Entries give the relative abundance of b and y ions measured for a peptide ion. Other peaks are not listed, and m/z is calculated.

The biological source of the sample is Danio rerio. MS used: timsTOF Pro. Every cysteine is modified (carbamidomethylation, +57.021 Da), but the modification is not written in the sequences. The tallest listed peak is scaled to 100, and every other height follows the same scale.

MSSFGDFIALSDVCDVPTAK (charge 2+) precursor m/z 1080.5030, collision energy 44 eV
- 218.1499|10 <y2>
- 306.1118|16 <b3>
- 319.1976|21 <y3>
- 416.2504|100 <y4>
- 453.1802|16 <b4>
- 515.3188|14 <y5>
- 625.2286|19 <b6>
- 630.3457|18 <y6>
- 772.2971|8 <b7>
- 790.3763|15 <y7>
- 885.3811|12 <b8>
- 889.4448|8 <y8>
- 1004.4717|12 <y9>
- 1069.5023|8 <b10>
- 1091.5038|4 <y10>
- 1156.5343|15 <b11>
- 1204.5878|6 <y11>
- 1275.6249|3 <y12>
- 1388.7090|7 <y13>

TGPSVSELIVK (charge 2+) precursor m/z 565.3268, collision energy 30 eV
- 246.1812|13 <y2>
- 343.1612|33 <b4>
- 359.2653|20 <y3>
- 442.2296|16 <b5>
- 472.3493|31 <y4>
- 529.2617|5 <b6>
- 601.3920|34 <y5>
- 658.3043|8 <b7>
- 688.4240|100 <y6>
- 771.3883|10 <b8>
- 787.4924|38 <y7>
- 874.5244|100 <y8>
- 884.4724|5 <b9>
- 971.5771|28 <y9>
- 1028.5986|4 <y10>

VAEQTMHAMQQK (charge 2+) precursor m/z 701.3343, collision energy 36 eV
- 275.1714|46 <y2>
- 300.1554|26 <b3>
- 403.2299|48 <y3>
- 428.2140|14 <b4>
- 529.2617|50 <b5>
- 534.2704|24 <y4>
- 605.3076|100 <y5>
- 660.3021|11 <b6>
- 742.3665|81 <y6>
- 797.3610|55 <b7>
- 868.3982|11 <b8>
- 873.4070|22 <y7>
- 974.4547|37 <y8>
- 999.4387|27 <b9>
- 1127.4972|40 <b10>
- 1231.5558|40 <y10>
- 1255.5558|37 <b11>
- 1302.5929|12 <y11>

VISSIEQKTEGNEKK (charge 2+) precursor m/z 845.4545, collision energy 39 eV
- 275.2078|11 <y2>
- 300.1918|23 <b3>
- 387.2238|51 <b4>
- 404.2504|30 <y3>
- 500.3079|28 <b5>
- 518.2933|38 <y4>
- 575.3148|100 <y5>
- 629.3505|25 <b6>
- 704.3574|11 <y6>
- 757.4091|38 <b7>
- 805.4050|34 <y7>
- 885.5040|12 <b8>
- 933.5000|33 <y8>
- 986.5517|11 <b9>
- 1061.5586|36 <y9>
- 1115.5942|28 <b10>
- 1172.6157|21 <b11>
- 1190.6012|63 <y10>
- 1415.7013|14 <b13>
- 1477.7493|10 <y13>

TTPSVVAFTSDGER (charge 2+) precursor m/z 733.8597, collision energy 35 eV
- 203.1026|5 <b2>
- 304.1616|14 <y2>
- 361.1830|49 <y3>
- 387.1874|46 <b4>
- 476.2100|7 <y4>
- 486.2558|29 <b5>
- 563.2420|23 <y5>
- 585.3243|19 <b6>
- 656.3614|6 <b7>
- 664.2897|59 <y6>
- 803.4298|6 <b8>
- 811.3581|100 <y7>
- 882.3952|62 <y8>
- 981.4636|26 <y9>
- 991.5095|22 <b10>
- 1080.5320|23 <y10>
- 1106.5364|7 <b11>
- 1167.5641|6 <y11>
- 1264.6168|5 <y12>

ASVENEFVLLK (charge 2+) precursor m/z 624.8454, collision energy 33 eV
- 258.1448|64 <b3>
- 260.1969|83 <y2>
- 373.2809|62 <y3>
- 387.1874|55 <b4>
- 472.3493|87 <y4>
- 619.4178|38 <y5>
- 630.2729|30 <b6>
- 748.4603|59 <y6>
- 777.3414|100 <b7>
- 862.5033|59 <y7>
- 876.4098|16 <b8>
- 989.4938|19 <b9>
- 991.5459|49 <y8>
- 1090.6143|13 <y9>
- 1177.6464|42 <y10>